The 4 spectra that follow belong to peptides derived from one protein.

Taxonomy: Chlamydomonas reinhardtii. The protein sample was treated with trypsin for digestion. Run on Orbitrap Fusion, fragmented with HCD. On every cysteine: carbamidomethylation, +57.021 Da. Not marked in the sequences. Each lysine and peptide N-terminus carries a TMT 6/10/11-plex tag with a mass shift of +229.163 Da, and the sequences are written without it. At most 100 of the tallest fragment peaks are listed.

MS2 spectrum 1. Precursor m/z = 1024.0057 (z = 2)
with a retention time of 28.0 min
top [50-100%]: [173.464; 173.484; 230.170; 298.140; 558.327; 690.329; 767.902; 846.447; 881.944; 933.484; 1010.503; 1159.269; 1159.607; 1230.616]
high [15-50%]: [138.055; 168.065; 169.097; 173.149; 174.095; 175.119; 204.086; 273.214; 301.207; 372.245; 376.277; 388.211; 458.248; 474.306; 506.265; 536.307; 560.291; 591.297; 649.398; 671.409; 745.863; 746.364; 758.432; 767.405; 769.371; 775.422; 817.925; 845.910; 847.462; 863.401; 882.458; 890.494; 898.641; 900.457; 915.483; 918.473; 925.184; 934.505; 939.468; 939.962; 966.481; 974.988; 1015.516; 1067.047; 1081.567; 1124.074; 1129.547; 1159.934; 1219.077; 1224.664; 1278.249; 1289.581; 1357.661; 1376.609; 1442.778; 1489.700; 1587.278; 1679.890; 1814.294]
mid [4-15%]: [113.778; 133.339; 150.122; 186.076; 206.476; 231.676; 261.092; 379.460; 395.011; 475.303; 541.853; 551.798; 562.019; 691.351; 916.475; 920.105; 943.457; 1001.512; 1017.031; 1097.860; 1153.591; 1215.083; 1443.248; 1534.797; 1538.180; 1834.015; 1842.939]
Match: AAWLSCPLGGDGGGACLR, high, 99%
Fragment matches: y1 175.119, y7 690.329, y12 1129.547, y13 1289.581, y14 1376.609, y15 1489.700, b1 301.207, b2 372.245, b3 558.327, b4 671.409, b5 758.432, b6 918.473, b7 1015.516, b11 1357.661, b6-H2O 900.457, a1 273.214, intact tag 230.170

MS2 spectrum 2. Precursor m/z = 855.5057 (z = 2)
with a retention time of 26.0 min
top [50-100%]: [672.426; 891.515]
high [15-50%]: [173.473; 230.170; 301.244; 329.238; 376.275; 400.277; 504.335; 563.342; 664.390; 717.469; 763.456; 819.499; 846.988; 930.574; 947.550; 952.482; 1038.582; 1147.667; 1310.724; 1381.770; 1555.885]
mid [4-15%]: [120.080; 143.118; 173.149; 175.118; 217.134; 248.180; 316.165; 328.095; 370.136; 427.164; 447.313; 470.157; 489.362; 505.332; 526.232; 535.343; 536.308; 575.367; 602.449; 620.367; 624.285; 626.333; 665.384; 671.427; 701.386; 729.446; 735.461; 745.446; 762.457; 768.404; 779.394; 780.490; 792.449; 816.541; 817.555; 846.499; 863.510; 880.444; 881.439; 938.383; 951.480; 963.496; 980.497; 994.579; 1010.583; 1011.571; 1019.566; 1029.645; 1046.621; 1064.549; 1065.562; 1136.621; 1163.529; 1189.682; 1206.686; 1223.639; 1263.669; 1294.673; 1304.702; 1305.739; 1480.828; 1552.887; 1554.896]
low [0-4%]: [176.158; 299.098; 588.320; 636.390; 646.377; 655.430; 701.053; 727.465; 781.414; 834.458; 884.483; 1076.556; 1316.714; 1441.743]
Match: VAYTVQFPAGAK, high, 99%
Fragment matches: y1 376.275, y2 447.313, y3 504.335, y4 575.367, y5 672.426, y6 819.499, y7 947.550, y8 1046.621, y9 1147.667, y10 1310.724, y11 1381.770, b1 329.238, b2 400.277, b3 563.342, b4 664.390, b5 763.456, b6 891.515, b7 1038.582, b9 1206.686, b4-H2O 646.377, b5-H2O 745.446, b11-H2O 1316.714, a1 301.244, a3 535.343, a4 636.390, a5 735.461, a7 1010.583, p-H2O 2+ 846.499, p-NH3 2+ 846.988, int(FPA) 316.165, F immonium 120.080, intact tag 230.170

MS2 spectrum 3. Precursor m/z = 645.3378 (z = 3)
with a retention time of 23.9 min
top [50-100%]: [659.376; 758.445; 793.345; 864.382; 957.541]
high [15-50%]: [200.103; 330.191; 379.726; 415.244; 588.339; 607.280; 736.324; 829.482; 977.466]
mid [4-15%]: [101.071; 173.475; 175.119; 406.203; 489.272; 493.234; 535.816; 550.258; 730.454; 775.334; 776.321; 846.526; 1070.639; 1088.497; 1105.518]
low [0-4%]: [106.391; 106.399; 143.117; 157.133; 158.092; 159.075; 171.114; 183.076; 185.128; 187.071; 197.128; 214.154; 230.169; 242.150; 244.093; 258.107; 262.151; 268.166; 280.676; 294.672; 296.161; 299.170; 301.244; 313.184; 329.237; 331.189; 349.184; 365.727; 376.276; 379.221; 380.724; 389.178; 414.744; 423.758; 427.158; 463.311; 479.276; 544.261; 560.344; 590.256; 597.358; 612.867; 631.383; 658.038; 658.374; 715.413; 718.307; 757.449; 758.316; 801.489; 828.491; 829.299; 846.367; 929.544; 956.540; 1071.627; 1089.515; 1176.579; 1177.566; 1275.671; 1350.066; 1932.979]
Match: VCVAVAQLAGEGGSGSSR, high, 99%
Fragment matches: y1 175.119, y2 262.151, y3 349.184, y4 406.203, y5 493.234, y6 550.258, y7 607.280, y8 736.324, y9 793.345, y10 864.382, y11 977.466, y12 1105.518, b1 329.237, b2 489.272, b3 588.339, b4 659.376, b5 758.445, b6 829.482, b7 957.541, y1-NH3 158.092, y4-NH3 389.178, y7-NH3 590.256, y8-H2O 718.307, y9-H2O 775.334, y9-NH3 776.321, y10-H2O 846.367, y12-NH3 1088.497, y12-H2O 2+ 544.261, a1 301.244, a3 560.344, a4 631.383, a5 730.454, a6 801.489, a7 929.544, int(VA-CO) 143.117, int(LA-CO) 157.133, int(GE-CO) 159.075, int(VA) 171.114, int(LA) 185.128, int(GE) 187.071, int(AQ) 200.103, int(QL-CO) 214.154, int(QL) 242.150, int(GEG) 244.093, int(AGE) 258.107, int(VAQ) 299.170, Q immonium 101.071, intact tag 230.169

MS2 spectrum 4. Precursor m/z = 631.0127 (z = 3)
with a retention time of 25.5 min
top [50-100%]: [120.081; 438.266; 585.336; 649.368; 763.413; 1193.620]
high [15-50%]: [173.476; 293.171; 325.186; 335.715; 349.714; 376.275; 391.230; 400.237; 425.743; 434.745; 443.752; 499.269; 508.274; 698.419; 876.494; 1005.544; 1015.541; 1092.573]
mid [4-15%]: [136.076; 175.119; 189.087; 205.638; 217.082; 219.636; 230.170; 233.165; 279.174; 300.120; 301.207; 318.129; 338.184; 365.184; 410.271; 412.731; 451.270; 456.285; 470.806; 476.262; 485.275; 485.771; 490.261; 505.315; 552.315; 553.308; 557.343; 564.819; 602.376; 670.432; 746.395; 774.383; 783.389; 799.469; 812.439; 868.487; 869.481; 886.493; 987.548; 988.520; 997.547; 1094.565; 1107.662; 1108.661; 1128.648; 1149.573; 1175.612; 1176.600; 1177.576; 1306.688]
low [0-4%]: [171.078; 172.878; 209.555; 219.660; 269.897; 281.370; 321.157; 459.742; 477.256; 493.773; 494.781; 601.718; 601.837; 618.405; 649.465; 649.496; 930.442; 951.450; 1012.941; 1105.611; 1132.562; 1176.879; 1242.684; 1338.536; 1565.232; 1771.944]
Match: AHFITSELNPTLYR, high, 99%
Fragment matches: y1 175.119, y2 338.184, y3 451.270, y4 552.315, y5 649.368, y5 2+ 325.186, y6 763.413, y7 876.494, y8 1005.544, y9 1092.573, y10 1193.620, y11 1306.688, b1 301.207, b2 438.266, b2 2+ 219.636, b3 585.336, b3 2+ 293.171, b4 698.419, b4 2+ 349.714, b5 799.469, b5 2+ 400.237, b6 886.493, b6 2+ 443.752, b7 1015.541, b7 2+ 508.274, b8 2+ 564.819, b9 1242.684, y2-NH3 321.157, y8-NH3 988.520, y10-H2O 1175.612, y10-NH3 1176.600, b5-H2O 2+ 391.230, b6-H2O 868.487, b6-H2O 2+ 434.745, b7-H2O 2+ 499.269, a2 410.271, a3 557.343, a7 987.548, int(TS-H2O) 171.078, int(TS) 189.087, int(SE) 217.082, int(TSE-H2O) 300.120, int(TSE) 318.129, F immonium 120.081, Y immonium 136.076, intact tag 230.170

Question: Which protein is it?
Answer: SRCR domain-containing protein (CHLRE_05g240700v5, A0A2K3DT68).